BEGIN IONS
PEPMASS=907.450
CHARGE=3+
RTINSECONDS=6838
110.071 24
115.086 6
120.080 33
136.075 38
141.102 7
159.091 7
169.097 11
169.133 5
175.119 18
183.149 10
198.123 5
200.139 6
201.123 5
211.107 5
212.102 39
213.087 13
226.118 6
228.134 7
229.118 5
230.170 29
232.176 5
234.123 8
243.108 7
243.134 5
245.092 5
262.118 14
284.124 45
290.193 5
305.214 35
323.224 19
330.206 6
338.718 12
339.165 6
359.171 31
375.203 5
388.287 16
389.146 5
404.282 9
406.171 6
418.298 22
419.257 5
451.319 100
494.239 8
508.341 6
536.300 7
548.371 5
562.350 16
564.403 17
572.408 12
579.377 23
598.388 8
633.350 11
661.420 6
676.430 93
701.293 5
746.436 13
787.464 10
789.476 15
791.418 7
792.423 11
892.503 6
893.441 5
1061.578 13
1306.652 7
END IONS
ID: FNLNQYLPNFYPADMSEPQK[TMTpro], highly likely, 90%
PTMs: a TMTpro tag on K20; Intensity explained: 62%; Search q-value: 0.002; Protein: FAT atypical cadherin 1 (Fat1, A0A1L1SQU7); Location: 4541-4560; Neutral mass: 2719.328 Da; Order not shown by the fragments: F1-N2, N4-L7, P8-Y11, P12-M15, S16-E17
Labelled peaks: 120.080 is imm(F), 136.075 is imm(Y), 141.102 is internal PA-CO, 169.097 is internal PA, 198.123 is internal PQ-CO, 200.139 is internal NL-CO, 212.102 is internal PN, 226.118 is internal PQ, 228.134 is internal NL, 234.123 is a2+, 243.108 is internal NQ, 245.092 is b2-NH3+, 262.118 is b2+, 284.124 is internal PAD, 290.193 is y2++, 305.214 is cleaved tag, 330.206 is y3-NH3++, 338.718 is y3++, 359.171 is internal PNF, 375.203 is b3+, 406.171 is internal NQY, 451.319 is y1+, 562.350 is y2-NH3+, 579.377 is y2+, 676.430 is y3+, 787.464 is y4-H2O+, 892.503 is y5+, 893.441 is b7+, 1306.652 is y9+

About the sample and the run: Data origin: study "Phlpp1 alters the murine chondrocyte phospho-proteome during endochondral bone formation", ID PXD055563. Taxonomy: Mus musculus. The sample: material: chondrocytes; extract: total protein (unenriched); fraction: 09. The sample was digested using trypsin. The measurements were made on Orbitrap Fusion Lumos.